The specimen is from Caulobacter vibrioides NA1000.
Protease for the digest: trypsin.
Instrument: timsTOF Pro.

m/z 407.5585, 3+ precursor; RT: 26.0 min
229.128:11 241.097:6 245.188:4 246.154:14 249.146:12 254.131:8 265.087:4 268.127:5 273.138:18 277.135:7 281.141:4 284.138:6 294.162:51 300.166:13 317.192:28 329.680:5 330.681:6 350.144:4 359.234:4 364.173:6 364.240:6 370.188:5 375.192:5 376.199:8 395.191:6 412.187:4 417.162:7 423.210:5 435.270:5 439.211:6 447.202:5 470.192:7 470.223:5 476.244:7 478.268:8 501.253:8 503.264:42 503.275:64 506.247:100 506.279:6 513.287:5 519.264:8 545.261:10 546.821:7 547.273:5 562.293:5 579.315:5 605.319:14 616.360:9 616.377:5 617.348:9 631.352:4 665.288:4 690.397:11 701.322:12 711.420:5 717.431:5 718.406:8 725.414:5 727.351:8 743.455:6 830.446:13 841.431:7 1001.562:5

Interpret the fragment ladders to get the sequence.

Neutral precursor mass: 1219.654 Da, from m/z 407.5585 at charge 3+.

y series read C-terminus first; origin at water plus a proton (19.018):
y2 246.154: +227.136 = perhaps A + R, or L/I + N, or Q + V (order unknown)
y3 317.192: +71.038 = A
y4 503.275: +186.083 = W
y5 616.360: +113.085 = L/I
y7 830.446: +214.086 = perhaps D + V (order unknown)
From the last y ion up to MH+: 390.21 = a gap that this step does not resolve

b ladder from the N-terminus, baseline proton = 1.007:
b2 294.162: +293.155 = perhaps H + R (order unknown)
b4 506.247: +212.085 = perhaps D + P (order unknown)
b5 605.319: +99.072 = V
b6 718.406: +113.087 = L/I

b 294.162 plus y 830.446 differs from the neutral mass plus two protons by 97.06 = P
b 506.247 plus y 830.446 differs from the neutral mass plus two protons by 115.02 = D

These singly charged ions give only part of the sequence: [293.155 Da]PDVLWA[227.136 Da]. Any L could be I.

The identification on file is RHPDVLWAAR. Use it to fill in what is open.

The gap of 293.155 is RH, calculated 293.160.
The gap of 227.136 is AR, calculated 227.138.
Its calculated mass is 1219.657 Da, and the precursor gives 1219.654.

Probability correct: 99%
Peak annotations: 246.154 [y2], 317.192 [y3], 503.275 [y4], 616.360 [y5], 830.446 [y7], 294.162 [b2], 506.247 [b4], 605.319 [b5], 718.406 [b6], 229.128 [y2-NH3], 300.166 [y3-NH3], 350.144 [internal HPD]